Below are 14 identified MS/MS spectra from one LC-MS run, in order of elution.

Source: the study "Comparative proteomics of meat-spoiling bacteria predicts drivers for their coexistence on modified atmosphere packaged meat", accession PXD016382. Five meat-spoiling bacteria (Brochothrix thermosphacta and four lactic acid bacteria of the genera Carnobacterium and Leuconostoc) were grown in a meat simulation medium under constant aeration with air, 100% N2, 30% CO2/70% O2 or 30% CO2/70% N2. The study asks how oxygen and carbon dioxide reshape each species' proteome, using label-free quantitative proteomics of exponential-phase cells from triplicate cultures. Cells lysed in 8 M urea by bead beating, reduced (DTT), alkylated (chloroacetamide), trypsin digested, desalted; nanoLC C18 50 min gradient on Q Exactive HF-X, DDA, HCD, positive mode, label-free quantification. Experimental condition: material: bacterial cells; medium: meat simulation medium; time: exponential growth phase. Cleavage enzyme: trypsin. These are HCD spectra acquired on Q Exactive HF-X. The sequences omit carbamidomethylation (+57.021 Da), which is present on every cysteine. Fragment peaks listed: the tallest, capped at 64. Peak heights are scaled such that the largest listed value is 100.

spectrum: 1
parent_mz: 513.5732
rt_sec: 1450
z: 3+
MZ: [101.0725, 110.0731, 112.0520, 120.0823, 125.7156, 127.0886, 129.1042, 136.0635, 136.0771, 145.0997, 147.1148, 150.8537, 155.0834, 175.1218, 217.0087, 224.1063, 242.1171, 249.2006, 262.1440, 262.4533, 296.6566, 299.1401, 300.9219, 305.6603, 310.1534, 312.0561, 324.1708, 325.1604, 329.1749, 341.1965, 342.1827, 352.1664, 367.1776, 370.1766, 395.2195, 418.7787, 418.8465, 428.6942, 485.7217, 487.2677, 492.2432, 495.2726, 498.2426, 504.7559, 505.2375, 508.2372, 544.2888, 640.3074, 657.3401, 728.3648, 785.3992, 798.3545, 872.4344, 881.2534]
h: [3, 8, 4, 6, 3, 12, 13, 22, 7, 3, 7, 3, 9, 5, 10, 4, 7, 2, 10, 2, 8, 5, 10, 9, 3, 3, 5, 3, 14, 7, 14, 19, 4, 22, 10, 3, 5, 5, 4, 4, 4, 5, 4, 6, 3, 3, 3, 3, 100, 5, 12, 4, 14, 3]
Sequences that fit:
#1 RTHQSMDNAGFM(ox)K (prob. 90%)
Ions assigned:
147.1148,y1
498.2426,y4
798.3545,y7
395.2195,b3
262.1440,b4^2+
305.6603,b5^2+
428.6942,b7^2+
485.7217,b8^2+
129.1042,y1-H2O
296.6566,b5-H2O^2+
101.0725,imm. Q
110.0731,imm. H
120.0823,imm. F

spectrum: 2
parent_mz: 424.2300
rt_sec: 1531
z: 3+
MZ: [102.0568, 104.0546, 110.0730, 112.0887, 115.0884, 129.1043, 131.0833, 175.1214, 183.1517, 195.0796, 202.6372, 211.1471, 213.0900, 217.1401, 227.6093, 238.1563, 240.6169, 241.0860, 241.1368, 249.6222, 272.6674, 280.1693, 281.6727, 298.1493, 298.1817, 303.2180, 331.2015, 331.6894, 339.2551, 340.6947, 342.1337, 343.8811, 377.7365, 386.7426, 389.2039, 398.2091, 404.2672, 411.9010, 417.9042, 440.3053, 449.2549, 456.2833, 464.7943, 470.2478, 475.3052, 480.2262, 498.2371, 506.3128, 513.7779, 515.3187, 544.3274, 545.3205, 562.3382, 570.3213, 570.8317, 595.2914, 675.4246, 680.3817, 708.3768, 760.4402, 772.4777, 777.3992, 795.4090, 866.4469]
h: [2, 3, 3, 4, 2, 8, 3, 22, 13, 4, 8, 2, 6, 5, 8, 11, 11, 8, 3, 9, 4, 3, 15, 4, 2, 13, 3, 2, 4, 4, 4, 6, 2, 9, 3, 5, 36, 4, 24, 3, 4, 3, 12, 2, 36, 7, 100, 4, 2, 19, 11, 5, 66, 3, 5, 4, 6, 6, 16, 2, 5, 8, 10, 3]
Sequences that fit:
#1 MIEHLNTEKR (prob. 90%)
Ions assigned:
175.1214,y1
303.2180,y2
760.4402,y6
449.2549,y7^2+
513.7779,y8^2+
570.3213,y9^2+
217.1401,a2
102.0568,imm. E
104.0546,imm. M
110.0730,imm. H
112.0887,imm. R-NH3

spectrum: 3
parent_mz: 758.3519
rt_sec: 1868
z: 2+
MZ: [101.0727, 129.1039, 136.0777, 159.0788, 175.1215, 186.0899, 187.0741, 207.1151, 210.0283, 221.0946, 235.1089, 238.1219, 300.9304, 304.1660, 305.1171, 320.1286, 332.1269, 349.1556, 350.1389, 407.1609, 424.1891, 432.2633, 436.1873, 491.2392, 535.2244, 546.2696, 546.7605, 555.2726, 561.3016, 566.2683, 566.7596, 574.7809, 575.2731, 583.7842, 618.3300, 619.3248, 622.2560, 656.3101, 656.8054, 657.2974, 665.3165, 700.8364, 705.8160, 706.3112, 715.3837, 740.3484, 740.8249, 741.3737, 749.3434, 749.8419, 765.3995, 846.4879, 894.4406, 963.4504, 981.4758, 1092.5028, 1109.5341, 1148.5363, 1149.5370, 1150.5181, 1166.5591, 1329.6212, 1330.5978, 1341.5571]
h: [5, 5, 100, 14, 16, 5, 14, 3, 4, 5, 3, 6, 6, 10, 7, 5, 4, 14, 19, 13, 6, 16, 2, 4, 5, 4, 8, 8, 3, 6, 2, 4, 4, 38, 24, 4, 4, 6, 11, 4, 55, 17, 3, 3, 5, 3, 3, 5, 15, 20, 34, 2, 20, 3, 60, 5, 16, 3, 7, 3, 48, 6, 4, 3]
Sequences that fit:
#1 DAYGQSEFGEKER (prob. 99%)
Ions assigned:
175.1215,y1
304.1660,y2
432.2633,y3
561.3016,y4
618.3300,y5
765.3995,y6
894.4406,y7
981.4758,y8
491.2392,y8^2+
1109.5341,y9
555.2726,y9^2+
1166.5591,y10
583.7842,y10^2+
1329.6212,y11
665.3165,y11^2+
700.8364,y12^2+
187.0741,b2
350.1389,b3
407.1609,b4
535.2244,b5
622.2560,b6
1092.5028,y9-NH3
546.2696,y9-H2O^2+
546.7605,y9-NH3^2+
1149.5370,y10-NH3
574.7809,y10-H2O^2+
575.2731,y10-NH3^2+
656.3101,y11-H2O^2+
656.8054,y11-NH3^2+
332.1269,b3-H2O
159.0788,a2
749.3434,prec-H2O^2+
749.8419,prec-NH3^2+
186.0899,int GQ
207.1151,int AY-CO
221.0946,int YG
235.1089,int AY
349.1556,int YGQ
436.1873,int YGQS
101.0727,imm. Q
136.0777,imm. Y

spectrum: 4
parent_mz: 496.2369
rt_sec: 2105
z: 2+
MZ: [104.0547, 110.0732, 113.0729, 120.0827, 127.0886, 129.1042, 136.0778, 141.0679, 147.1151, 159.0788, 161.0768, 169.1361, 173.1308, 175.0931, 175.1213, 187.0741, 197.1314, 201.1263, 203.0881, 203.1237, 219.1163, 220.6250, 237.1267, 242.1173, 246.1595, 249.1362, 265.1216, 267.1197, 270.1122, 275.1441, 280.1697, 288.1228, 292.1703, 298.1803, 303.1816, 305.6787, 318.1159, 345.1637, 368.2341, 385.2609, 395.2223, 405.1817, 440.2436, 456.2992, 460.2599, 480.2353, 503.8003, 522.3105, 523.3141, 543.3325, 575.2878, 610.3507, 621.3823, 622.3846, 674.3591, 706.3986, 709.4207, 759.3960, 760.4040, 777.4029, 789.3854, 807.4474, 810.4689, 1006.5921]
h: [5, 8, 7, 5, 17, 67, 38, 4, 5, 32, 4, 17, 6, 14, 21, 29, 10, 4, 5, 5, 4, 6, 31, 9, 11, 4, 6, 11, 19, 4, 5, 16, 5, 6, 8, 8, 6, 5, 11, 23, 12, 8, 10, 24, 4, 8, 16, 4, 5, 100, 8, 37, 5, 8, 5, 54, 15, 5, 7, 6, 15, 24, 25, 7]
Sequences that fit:
#1 AMDVDVDAR (prob. 90%)
Ions assigned:
175.1213,y1
246.1595,y2
460.2599,y4
575.2878,y5
674.3591,y6
789.3854,y7
203.0881,b2
318.1159,b3
175.0931,a2
104.0547,imm. M
Probable co-eluting peptide: YKGMPVTVIGHQR, charge 3, m/z 495.95; its peaks: b2 292.1703, y2 303.1816, y3 440.2436, b4 480.2353, y5 610.3507, y6 709.4207, b7 777.4029, y7 810.4689, y9 1006.5921

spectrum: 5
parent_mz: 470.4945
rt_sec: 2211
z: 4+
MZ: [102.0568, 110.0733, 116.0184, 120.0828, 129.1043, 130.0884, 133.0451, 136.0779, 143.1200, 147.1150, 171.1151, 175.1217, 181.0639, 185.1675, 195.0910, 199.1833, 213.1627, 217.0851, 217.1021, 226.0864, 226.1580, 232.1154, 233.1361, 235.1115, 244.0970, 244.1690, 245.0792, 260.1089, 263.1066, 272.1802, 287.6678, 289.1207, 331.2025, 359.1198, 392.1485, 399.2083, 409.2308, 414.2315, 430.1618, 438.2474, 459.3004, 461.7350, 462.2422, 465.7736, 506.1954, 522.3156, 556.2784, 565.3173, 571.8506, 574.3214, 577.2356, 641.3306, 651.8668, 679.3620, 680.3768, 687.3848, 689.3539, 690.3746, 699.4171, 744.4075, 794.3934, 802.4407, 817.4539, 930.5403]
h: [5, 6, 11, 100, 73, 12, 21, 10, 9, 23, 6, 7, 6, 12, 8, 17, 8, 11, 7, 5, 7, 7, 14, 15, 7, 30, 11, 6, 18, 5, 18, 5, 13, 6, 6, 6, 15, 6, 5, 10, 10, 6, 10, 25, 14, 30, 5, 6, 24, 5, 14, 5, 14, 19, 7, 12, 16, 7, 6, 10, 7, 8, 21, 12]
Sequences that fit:
#1 FDENACVIIKDDKSPK (prob. 99%)
Ions assigned:
147.1150,y1
244.1690,y2
331.2025,y3
459.3004,y4
287.6678,y5^2+
689.3539,y6
817.4539,y7
409.2308,y7^2+
930.5403,y8
465.7736,y8^2+
522.3156,y9^2+
571.8506,y10^2+
651.8668,y11^2+
687.3848,y12^2+
744.4075,y13^2+
263.1066,b2
392.1485,b3
506.1954,b4
577.2356,b5
129.1043,y1-H2O
130.0884,y1-NH3
226.1580,y2-H2O
235.1115,a2
185.1675,int VI-CO
213.1627,int VI
217.0851,int DE-CO
226.0864,int EN-H2O
232.1154,int CV-CO
244.0970,int EN
245.0792,int DE
260.1089,int CV
430.1618,int DENA
102.0568,imm. E
120.0828,imm. F
133.0451,imm. C(cam)

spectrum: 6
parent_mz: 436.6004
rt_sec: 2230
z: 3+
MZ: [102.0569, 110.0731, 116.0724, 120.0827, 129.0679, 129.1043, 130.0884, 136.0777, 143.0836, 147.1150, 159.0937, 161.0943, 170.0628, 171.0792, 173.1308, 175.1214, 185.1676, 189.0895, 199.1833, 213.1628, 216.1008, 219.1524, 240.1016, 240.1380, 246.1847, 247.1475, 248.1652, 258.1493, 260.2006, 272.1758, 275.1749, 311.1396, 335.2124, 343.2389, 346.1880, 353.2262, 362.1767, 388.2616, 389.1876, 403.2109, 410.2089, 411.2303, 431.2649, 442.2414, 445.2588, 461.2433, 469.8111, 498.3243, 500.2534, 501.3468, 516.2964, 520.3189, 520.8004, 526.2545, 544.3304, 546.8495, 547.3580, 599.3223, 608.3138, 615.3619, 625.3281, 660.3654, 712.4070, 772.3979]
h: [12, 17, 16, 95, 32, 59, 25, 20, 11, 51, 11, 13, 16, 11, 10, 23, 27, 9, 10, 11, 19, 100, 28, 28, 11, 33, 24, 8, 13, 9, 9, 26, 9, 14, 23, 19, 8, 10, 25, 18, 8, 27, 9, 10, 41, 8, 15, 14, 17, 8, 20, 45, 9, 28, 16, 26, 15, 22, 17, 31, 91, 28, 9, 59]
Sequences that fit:
#1 TNPGPSALKVPVK (prob. 90%)
Ions assigned:
147.1150,y1
246.1847,y2
343.2389,y3
469.8111,y9^2+
498.3243,y10^2+
546.8495,y11^2+
216.1008,b2
129.1043,y1-H2O
130.0884,y1-NH3
Probable co-eluting peptide: VFVDYTK, charge 2, m/z 436.24; its peaks: b2 247.1475, y2 248.1652, y3 411.2303, b4 461.2433, y4 526.2545, y5 625.3281, y6 772.3979

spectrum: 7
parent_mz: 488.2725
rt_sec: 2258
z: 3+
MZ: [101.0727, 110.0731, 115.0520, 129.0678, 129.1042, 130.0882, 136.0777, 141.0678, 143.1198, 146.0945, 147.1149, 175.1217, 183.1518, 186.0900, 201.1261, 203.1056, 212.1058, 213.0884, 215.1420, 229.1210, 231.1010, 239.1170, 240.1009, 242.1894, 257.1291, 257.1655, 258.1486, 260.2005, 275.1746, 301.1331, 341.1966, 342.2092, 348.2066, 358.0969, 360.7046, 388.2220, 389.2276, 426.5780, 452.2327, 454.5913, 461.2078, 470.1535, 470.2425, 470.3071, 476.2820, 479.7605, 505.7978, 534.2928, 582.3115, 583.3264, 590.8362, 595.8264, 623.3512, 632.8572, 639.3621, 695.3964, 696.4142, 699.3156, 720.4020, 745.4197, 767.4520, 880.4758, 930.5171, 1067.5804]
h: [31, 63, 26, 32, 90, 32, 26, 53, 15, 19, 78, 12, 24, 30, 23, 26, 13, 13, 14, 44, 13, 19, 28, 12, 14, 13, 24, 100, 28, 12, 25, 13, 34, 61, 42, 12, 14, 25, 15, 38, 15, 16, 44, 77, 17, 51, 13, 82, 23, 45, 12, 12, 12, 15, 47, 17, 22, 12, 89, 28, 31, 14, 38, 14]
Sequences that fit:
#1 GGAPIHYALIEGHK (prob. 99%)
Ions assigned:
147.1149,y1
341.1966,y3
470.2425,y4
583.3264,y5
696.4142,y6
767.4520,y7
930.5171,y8
1067.5804,y9
534.2928,y9^2+
590.8362,y10^2+
639.3621,y11^2+
426.5780,y11^3+
115.0520,b2
186.0900,b3
880.4758,b9
129.1042,y1-H2O
130.0882,y1-NH3
452.2327,y4-H2O
348.2066,int PIH
582.3115,int PIHYA
695.3964,int PIHYAL
110.0731,imm. H
136.0777,imm. Y

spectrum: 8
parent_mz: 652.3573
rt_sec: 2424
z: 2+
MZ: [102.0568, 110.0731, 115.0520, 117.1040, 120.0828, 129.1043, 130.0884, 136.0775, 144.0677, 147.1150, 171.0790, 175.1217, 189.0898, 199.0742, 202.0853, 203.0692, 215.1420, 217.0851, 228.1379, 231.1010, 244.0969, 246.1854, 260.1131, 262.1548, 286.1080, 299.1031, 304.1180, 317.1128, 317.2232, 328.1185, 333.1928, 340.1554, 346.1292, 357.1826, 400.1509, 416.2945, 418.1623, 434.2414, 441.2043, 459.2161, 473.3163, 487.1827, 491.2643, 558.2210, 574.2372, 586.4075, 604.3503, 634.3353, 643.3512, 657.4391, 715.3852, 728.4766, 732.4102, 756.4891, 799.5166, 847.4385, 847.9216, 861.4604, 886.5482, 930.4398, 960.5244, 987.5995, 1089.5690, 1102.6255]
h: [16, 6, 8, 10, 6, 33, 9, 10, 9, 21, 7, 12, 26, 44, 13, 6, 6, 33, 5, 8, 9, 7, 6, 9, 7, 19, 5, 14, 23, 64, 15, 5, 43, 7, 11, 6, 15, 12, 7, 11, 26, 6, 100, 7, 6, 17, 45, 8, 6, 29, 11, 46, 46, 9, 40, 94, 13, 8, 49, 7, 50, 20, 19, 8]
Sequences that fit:
#1 GGSDTSAAALGVAVK (prob. 99%)
Ions assigned:
147.1150,y1
246.1854,y2
317.2232,y3
416.2945,y4
473.3163,y5
657.4391,y7
728.4766,y8
799.5166,y9
886.5482,y10
987.5995,y11
1102.6255,y12
115.0520,b2
202.0853,b3
317.1128,b4
418.1623,b5
129.1043,y1-H2O
130.0884,y1-NH3
299.1031,b4-H2O
400.1509,b5-H2O
487.1827,b6-H2O
558.2210,b7-H2O
643.3512,prec-H2O^2+
228.1379,int GVA
286.1080,int SDT-H2O
304.1180,int SDT
Probable co-eluting peptide: DTELDQLGTASR, charge 2, m/z 653.33; its peaks: y1 175.1217, b2 217.0851, y2 262.1548, y3 333.1928, b3 346.1292, y4 434.2414, b4 459.2161, y5 491.2643, y6 604.3503, y7 732.4102, y8 847.4385, y9 960.5244, y10 1089.5690

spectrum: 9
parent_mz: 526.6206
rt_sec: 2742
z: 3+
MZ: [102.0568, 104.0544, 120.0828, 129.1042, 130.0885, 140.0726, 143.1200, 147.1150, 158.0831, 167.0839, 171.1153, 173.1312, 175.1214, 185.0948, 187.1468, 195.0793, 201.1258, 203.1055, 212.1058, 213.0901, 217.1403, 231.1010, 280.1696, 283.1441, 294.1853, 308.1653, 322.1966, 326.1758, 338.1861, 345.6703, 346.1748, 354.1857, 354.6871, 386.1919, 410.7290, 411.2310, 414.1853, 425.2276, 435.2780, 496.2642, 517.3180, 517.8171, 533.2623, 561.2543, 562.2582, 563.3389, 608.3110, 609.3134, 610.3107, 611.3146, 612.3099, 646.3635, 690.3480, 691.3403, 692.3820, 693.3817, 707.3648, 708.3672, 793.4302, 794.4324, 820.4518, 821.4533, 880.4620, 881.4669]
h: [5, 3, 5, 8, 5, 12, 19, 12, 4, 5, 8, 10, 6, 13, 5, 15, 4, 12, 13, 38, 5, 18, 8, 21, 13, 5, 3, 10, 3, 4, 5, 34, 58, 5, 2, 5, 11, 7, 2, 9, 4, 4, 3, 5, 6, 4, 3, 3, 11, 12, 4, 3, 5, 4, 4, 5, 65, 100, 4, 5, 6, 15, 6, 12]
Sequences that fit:
#1 SLMIEASSIEDVRK (prob. 90%)
Ions assigned:
147.1150,y1
517.3180,y4
646.3635,y5
201.1258,b2
130.0885,y1-NH3
707.3648,b13-H2O^2+
173.1312,a2
104.0544,imm. M

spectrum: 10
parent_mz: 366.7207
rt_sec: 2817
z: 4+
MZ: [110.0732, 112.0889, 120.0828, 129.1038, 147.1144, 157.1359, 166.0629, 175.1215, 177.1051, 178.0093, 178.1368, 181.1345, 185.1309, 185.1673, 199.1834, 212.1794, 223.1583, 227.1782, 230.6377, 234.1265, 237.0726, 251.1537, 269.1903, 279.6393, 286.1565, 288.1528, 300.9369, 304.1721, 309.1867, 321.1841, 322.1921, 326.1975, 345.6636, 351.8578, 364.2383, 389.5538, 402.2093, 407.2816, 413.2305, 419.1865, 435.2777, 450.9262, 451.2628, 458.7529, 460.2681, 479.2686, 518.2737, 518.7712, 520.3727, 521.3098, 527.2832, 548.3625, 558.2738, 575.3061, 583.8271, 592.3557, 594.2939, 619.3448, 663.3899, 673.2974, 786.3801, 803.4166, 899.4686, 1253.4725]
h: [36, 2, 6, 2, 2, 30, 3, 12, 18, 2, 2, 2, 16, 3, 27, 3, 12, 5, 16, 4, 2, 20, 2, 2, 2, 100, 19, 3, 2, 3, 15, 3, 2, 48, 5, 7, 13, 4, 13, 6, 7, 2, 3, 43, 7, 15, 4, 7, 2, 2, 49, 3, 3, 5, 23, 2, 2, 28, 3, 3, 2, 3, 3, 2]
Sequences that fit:
#1 IIALHLLDDRER (prob. 99%)
Ions assigned:
175.1215,y1
460.2681,y3
230.6377,y3^2+
288.1528,y4^2+
345.6636,y5^2+
803.4166,y6
402.2093,y6^2+
458.7529,y7^2+
527.2832,y8^2+
351.8578,y8^3+
583.8271,y9^2+
389.5538,y9^3+
619.3448,y10^2+
413.2305,y10^3+
450.9262,y11^3+
227.1782,b2
548.3625,b5
286.1565,y2-H2O
558.2738,y4-NH3
279.6393,y4-NH3^2+
673.2974,y5-NH3
786.3801,y6-NH3
899.4686,y7-NH3
518.2737,y8-H2O^2+
518.7712,y8-NH3^2+
575.3061,y9-NH3^2+
199.1834,a2
157.1359,int IA-CO
185.1309,int IA
223.1583,int LH-CO
251.1537,int LH
322.1921,int ALH
364.2383,int LHL
435.2777,int IALH
479.2686,int HLLD
110.0732,imm. H
112.0889,imm. R-NH3
451.2628,y11^3+ 13C

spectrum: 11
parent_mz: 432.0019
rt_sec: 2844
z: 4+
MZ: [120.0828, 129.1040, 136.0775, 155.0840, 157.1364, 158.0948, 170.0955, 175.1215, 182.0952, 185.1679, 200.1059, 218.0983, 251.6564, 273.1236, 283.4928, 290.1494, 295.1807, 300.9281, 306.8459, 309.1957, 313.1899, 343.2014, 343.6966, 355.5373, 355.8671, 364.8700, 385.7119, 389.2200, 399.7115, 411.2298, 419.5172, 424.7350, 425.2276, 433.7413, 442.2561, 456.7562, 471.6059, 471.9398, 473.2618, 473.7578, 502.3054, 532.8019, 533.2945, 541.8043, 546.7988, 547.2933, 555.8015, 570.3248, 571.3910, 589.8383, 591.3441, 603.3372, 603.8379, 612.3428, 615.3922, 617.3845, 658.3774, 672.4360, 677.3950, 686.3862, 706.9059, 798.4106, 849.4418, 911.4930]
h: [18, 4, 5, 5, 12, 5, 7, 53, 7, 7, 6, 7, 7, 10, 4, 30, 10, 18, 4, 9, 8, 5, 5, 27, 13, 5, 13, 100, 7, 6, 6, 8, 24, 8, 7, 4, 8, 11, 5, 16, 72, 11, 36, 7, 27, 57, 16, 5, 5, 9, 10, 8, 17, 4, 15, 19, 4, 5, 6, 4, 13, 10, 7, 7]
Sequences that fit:
#1 QALPHRYPFLLVDR (prob. 99%)
Ions assigned:
175.1215,y1
290.1494,y2
389.2200,y3
502.3054,y4
251.6564,y4^2+
615.3922,y5
589.8383,y9^2+
658.3774,y10^2+
706.9059,y11^2+
471.6059,y11^3+
200.1059,b2
313.1899,b3
433.7413,b7^2+
555.8015,b9^2+
612.3428,b10^2+
158.0948,y1-NH3
273.1236,y2-NH3
182.0952,b2-H2O
295.1807,b3-H2O
686.3862,b6-NH3
343.2014,b6-H2O^2+
343.6966,b6-NH3^2+
849.4418,b7-NH3
424.7350,b7-H2O^2+
425.2276,b7-NH3^2+
473.2618,b8-H2O^2+
473.7578,b8-NH3^2+
546.7988,b9-H2O^2+
547.2933,b9-NH3^2+
603.3372,b10-H2O^2+
603.8379,b10-NH3^2+
798.4106,int PHRYPF
120.0828,imm. F
136.0775,imm. Y
471.9398,y11^3+ 13C

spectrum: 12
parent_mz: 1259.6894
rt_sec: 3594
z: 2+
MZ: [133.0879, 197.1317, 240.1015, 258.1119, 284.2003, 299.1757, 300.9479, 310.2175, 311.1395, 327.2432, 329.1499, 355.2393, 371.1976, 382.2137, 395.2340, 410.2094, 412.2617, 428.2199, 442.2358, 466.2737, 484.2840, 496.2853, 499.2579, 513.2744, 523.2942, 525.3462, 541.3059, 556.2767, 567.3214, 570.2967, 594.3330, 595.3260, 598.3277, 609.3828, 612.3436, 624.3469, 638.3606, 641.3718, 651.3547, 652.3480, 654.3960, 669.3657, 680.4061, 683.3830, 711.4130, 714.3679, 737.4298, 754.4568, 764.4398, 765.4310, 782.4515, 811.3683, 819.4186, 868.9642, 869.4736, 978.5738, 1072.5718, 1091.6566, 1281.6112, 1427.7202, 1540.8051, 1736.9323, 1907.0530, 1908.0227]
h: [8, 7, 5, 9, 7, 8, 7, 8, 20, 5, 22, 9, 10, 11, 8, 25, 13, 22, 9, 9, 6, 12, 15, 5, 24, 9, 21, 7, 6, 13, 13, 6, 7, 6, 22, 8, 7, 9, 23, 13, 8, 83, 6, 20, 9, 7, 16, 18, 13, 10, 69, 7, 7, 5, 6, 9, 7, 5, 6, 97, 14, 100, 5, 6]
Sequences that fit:
#1 EQAVLAGIPVIPGSNGPVSDLEEVK (prob. 90%)
Ions assigned:
819.4186,y7
1072.5718,y10
1427.7202,y14
714.3679,y14^2+
1540.8051,y15
1736.9323,y17
868.9642,y17^2+
1907.0530,y19
258.1119,b2
329.1499,b3
428.2199,b4
541.3059,b5
612.3436,b6
669.3657,b7
782.4515,b8
978.5738,b10
1091.6566,b11
240.1015,b2-H2O
311.1395,b3-H2O
410.2094,b4-H2O
523.2942,b5-H2O
594.3330,b6-H2O
651.3547,b7-H2O
764.4398,b8-H2O
765.4310,b8-NH3
641.3718,a7
754.4568,a8
197.1317,int PV
284.2003,int AVL
299.1757,int QAV
310.2175,int IPV
355.2393,int AVLA
412.2617,int QAVL
869.4736,y17^2+ 13C

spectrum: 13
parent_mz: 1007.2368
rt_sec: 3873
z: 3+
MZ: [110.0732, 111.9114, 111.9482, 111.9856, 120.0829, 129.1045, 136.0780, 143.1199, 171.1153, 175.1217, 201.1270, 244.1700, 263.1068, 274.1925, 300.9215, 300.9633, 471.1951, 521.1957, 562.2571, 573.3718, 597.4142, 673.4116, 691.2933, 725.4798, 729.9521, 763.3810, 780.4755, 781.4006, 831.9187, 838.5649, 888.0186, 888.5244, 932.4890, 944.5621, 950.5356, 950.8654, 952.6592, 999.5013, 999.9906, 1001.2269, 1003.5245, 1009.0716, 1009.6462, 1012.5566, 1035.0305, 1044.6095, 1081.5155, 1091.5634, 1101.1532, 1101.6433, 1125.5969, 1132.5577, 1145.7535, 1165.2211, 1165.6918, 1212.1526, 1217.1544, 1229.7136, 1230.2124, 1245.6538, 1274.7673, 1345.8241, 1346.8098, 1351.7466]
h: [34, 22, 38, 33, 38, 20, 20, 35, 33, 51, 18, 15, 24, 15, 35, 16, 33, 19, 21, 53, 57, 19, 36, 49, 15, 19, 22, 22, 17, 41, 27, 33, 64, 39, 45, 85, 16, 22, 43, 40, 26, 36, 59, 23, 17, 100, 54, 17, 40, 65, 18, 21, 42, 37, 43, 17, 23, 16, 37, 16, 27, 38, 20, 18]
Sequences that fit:
#1 AVFDEEKIAELSQTIAEHGLIQPIIVR (prob. 99%)
Ions assigned:
175.1217,y1
274.1925,y2
597.4142,y5
725.4798,y6
838.5649,y7
573.3718,y10^2+
1274.7673,y11
1345.8241,y12
673.4116,y12^2+
729.9521,y13^2+
780.4755,y14^2+
888.0186,y16^2+
944.5621,y17^2+
1009.0716,y18^2+
1044.6095,y19^2+
1101.1532,y20^2+
1165.2211,y21^2+
1229.7136,y22^2+
1351.7466,y24^2+
950.5356,y25^3+
171.1153,b2
562.2571,b5
691.2933,b6
932.4890,b8
1003.5245,b9
1132.5577,b10
1245.6538,b11
781.4006,b14^2+
1035.0305,b19^2+
1091.5634,b20^2+
1212.1526,b22^2+
143.1199,a2
1001.2269,prec-H2O^3+
201.1270,int LS
263.1068,int FD
521.1957,int FDEE
110.0732,imm. H
120.0829,imm. F
888.5244,y16^2+ 13C
950.8654,y25^3+ 13C
1230.2124,y22^2+ 13C

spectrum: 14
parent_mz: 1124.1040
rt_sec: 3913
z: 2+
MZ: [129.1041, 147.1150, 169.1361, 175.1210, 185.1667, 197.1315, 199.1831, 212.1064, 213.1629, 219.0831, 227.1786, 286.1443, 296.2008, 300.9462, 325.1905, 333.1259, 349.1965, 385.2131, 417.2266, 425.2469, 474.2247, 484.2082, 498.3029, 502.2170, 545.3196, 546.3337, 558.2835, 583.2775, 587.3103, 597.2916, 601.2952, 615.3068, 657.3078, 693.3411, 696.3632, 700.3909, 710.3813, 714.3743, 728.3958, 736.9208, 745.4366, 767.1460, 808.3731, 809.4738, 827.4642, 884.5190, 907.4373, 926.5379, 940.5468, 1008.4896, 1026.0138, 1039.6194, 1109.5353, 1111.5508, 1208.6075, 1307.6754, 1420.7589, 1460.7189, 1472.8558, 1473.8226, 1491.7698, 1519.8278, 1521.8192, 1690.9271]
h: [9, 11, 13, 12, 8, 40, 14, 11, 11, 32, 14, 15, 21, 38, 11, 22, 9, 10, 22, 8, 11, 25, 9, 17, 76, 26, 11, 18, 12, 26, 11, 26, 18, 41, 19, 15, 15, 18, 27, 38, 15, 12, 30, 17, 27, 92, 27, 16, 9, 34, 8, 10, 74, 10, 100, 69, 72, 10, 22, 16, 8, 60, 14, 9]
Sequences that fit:
#1 ILSEDGIVLVVTTVDFENQR (prob. 90%)
Ions assigned:
175.1210,y1
417.2266,y3
693.3411,y5
808.3731,y6
907.4373,y7
1008.4896,y8
1109.5353,y9
1208.6075,y10
1307.6754,y11
1420.7589,y12
1519.8278,y13
227.1786,b2
558.2835,b5
615.3068,b6
728.3958,b7
827.4642,b8
940.5468,b9
1039.6194,b10
296.2008,b3-H2O
425.2469,b4-H2O
597.2916,b6-H2O
710.3813,b7-H2O
199.1831,a2
587.3103,a6
185.1667,int IV-CO
213.1629,int IV
286.1443,int DGI
385.2131,int DGIV
Probable co-eluting peptide: M(ox)ANPNIVEEVM(ox)AAVSIPVMAK, charge 2, m/z 1123.58; its peaks: y1 147.1150, b2 219.0831, b3 333.1259, y3 349.1965, y5 545.3196, b6 657.3078, y7 745.4366